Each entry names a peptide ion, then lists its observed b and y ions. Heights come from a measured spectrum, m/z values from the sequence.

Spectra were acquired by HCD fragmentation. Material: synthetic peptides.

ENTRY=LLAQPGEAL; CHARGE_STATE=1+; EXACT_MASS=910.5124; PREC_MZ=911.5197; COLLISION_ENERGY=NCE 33
132.102   3 [y1]
203.139   6 [y2]
227.175   36 [b2]
298.213   12 [b3]
332.182   2 [y3]
389.203   4 [y4]
426.271   4 [b4]
486.256   100 [y5]
523.324   1 [b5]
580.345   1 [b6]
614.314   1 [y6]
709.388   1 [b7]
780.425   1 [b8]

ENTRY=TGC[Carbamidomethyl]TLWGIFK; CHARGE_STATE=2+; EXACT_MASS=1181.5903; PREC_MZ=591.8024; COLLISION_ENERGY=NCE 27
147.113   17 [y1]
159.076   29 [b2]
294.181   47 [y2]
319.107   33 [b3]
407.265   7 [y3]
420.155   8 [b4]
464.287   49 [y4]
512.768   63 [y8++]
533.239   9 [b5]
541.279   3 [y9++]
650.366   81 [y5]
719.318   5 [b6]
763.450   59 [y6]
776.340   3 [b7]
864.498   100 [y7]
889.424   6 [b8]
1024.528   37 [y8]
1036.492   2 [b9]
1081.550   23 [y9]

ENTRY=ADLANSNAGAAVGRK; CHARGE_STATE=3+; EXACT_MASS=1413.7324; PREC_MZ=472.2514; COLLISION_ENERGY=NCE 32
147.113   18 [y1]
187.071   29 [b2]
230.156   2 [y4++]
265.674   5 [y5++]
300.155   31 [b3]
301.193   3 [y6++]
329.703   4 [y7++]
360.235   19 [y3]
365.222   4 [y8++]
371.193   5 [b4]
422.243   11 [y9++]
459.304   18 [y4]
465.759   39 [y10++]
485.235   3 [b5]
522.781   83 [y11++]
530.341   26 [y5]
558.299   100 [y12++]
601.378   10 [y6]
614.841   31 [y13++]
658.399   42 [y7]
672.355   12 [y14++]
686.310   4 [b7]
729.437   19 [y8]
843.480   11 [y9]
930.512   8 [y10]
1044.554   4 [y11]

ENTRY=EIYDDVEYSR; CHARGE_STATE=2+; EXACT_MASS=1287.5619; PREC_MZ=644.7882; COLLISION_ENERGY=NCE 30
175.119   24 [y1]
243.134   39 [b2]
262.151   18 [y2]
327.166   4 [y5++]
425.214   34 [y3]
554.257   63 [y4]
653.325   45 [y5]
768.352   54 [y6]
883.379   71 [y7]
1046.443   100 [y8]

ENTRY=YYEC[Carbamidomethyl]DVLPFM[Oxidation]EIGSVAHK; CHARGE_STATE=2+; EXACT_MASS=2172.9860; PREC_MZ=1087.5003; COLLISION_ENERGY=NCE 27
284.172   5 [y2]
327.134   10 [b2]
355.209   4 [y3]
454.277   2 [y4]
456.177   10 [b3]
541.309   3 [y5]
598.331   11 [y6]
616.207   3 [b4]
616.311   4 [y11++]
672.853   4 [y12++]
711.415   3 [y7]
731.234   13 [b5]
830.303   20 [b6]
840.457   3 [y8]
859.916   5 [y15++]
924.437   3 [y16++]
943.387   15 [b7]
987.493   3 [y9]
1134.561   3 [y10]
1187.508   2 [b9]
1231.614   100 [y11]
1344.698   24 [y12]
1443.766   5 [y13]
1558.793   3 [y14]
1718.824   4 [y15]
1847.867   2 [y16]

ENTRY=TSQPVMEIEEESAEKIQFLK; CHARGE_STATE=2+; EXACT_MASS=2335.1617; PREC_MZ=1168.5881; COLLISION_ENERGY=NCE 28
189.087   2 [b2]
260.197   4 [y2]
317.146   5 [b3]
407.265   5 [y3]
513.267   4 [b5]
535.324   10 [y4]
644.307   4 [b6]
648.408   6 [y5]
773.350   6 [b7]
776.503   5 [y6]
886.434   4 [b8]
905.545   4 [y7]
976.583   4 [y8]
1010.519   100 [y17++]
1015.477   5 [b9]
1063.615   13 [y9]
1074.548   5 [y18++]
1192.657   5 [y10]
1321.700   5 [y11]
1450.742   18 [y12]
1563.826   11 [y13]
1692.869   4 [y14]

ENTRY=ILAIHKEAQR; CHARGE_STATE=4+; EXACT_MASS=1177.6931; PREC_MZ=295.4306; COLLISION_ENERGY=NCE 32
175.119   26 [y1]
256.809   1 [y6+++]
303.178   5 [y2]
316.180   4 [y5++]
374.215   29 [y3]
384.709   69 [y6++]
441.251   4 [y7++]
476.770   6 [y8++]
503.257   65 [y4]
631.352   100 [y5]
768.411   22 [y6]

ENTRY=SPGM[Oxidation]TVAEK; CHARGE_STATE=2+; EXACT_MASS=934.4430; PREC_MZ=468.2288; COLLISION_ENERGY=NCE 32
147.113   27 [y1]
185.092   19 [b2]
242.114   6 [b3]
276.155   6 [y2]
347.193   12 [y3]
389.149   3 [b4]
424.713   100 [y8++]
446.261   4 [y4]
547.309   11 [y5]
660.302   4 [b7]
694.344   11 [y6]
751.365   39 [y7]
848.418   6 [y8]

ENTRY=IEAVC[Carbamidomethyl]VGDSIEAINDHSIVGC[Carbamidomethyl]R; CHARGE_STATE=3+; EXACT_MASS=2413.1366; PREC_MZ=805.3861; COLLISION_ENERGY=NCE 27
175.119   1 [y1]
243.134   33 [b2]
314.171   39 [b3]
392.171   7 [y3]
413.239   10 [b4]
491.239   5 [y4]
529.246   1 [y9++]
573.270   8 [b5]
604.324   1 [y5]
621.306   5 [y11++]
672.339   5 [b6]
685.828   5 [y12++]
691.356   6 [y6]
742.370   5 [y13++]
785.886   15 [y14++]
828.414   5 [y7]
843.399   10 [y15++]
871.910   85 [y16++]
921.444   45 [y17++]
943.441   4 [y8]
1001.459   100 [y18++]
1050.994   28 [y19++]
1057.484   13 [y9]
1086.512   39 [y20++]
1151.034   5 [y21++]
1170.568   4 [y10]
1241.606   7 [y11]
1370.648   5 [y12]